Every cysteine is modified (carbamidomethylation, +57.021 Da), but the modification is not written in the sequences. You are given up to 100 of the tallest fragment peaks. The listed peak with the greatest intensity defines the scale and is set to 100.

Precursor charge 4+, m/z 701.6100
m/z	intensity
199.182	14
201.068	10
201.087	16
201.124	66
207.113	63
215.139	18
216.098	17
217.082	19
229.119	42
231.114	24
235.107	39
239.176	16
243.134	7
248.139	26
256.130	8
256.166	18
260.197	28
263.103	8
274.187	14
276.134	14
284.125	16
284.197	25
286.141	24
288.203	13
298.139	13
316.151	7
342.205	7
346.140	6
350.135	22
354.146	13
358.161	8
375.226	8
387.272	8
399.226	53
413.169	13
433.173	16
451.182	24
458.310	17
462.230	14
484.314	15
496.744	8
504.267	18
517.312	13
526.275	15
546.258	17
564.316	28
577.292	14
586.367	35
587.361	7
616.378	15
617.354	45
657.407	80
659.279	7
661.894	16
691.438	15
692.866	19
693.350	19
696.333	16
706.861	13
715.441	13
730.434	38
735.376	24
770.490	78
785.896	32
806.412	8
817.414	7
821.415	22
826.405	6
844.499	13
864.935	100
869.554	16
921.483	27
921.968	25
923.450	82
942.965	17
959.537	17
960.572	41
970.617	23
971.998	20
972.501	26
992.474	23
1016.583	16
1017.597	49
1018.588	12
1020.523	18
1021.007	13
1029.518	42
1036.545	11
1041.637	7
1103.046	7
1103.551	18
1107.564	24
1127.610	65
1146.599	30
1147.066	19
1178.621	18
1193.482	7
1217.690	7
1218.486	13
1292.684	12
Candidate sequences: {"GILDISFDTISATGPHAAIPHYHVDR": 0.99}
Mods: none
Formula: C126H191N35O38
Calculated mass: 2802.4089 Da
Precursor error: +0.7 ppm
Explained intensity: 32%
Cleavages seen: 17 of 25
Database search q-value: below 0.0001
Source protein: Peptidase M24 (Pden_2193, A1B441)
Organism: Paracoccus denitrificans
Precursor neutral mass: 2802.411 Da
Residues the ladder does not order: G1-L3, I5-S6, P15-H16, H21-Y22, H23-R26
Peak assignments:
256.130	int TGP
256.166	int AAI
276.134	y_6 3+
284.197	b_3
298.139	int DIS-H2O
316.151	int DIS
342.205	int ILD
350.135	int SFD
399.226	b_4
451.182	int SFDT
462.230	y_7 2+
526.275	y_4
706.861	y_12 2+
735.376	y_13 2+
785.896	y_14 2+
821.415	y_15 2+
826.405	y_6
864.935	y_16 2+
921.483	y_17 2+
923.450	y_7
971.998	y_18 2+
972.501	y_18 2+ isotope
1020.523	y_19-H2O 2+
1021.007	y_19-NH3 2+
1029.518	y_19 2+
1036.545	y_8
1103.046	y_20 2+
1103.551	y_20 2+ isotope
1107.564	y_9
1178.621	y_10

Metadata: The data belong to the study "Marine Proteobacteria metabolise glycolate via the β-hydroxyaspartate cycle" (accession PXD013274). Sample: Paracoccus denitrificans PD1222. Sample conditions: strain: PD1222; material: cells; time: mid-exponential phase; extract: SDS lysate, tryptic peptides (SP3). Cleavage enzyme: trypsin. Spectrometer: Q Exactive.